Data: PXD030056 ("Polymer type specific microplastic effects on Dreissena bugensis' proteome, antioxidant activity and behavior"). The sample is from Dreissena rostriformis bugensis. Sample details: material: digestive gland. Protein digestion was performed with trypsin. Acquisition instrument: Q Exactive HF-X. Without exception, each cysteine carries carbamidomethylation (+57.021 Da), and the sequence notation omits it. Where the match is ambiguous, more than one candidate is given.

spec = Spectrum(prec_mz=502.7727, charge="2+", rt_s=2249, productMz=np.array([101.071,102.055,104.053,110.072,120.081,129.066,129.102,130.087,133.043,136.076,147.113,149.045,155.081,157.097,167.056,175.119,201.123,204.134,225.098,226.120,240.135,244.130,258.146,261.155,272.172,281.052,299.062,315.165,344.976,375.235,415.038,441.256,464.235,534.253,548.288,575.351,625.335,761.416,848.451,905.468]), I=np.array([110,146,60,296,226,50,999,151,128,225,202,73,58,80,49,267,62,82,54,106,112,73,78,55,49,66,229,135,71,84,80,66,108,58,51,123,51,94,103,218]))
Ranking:
  VGSGETVTVR | 0.99
Monoisotopic mass: 1003.5298 Da | Precursor mass error: +1.0 ppm | Explained intensity: 44% | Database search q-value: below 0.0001
Fragment matches:
102.055  imm. E
129.102  a2
157.097  b2
175.119  y1
201.123  TV internal
226.120  b3-H2O
244.130  b3
375.235  y3
575.351  y5
761.416  y7
848.451  y8
905.468  y9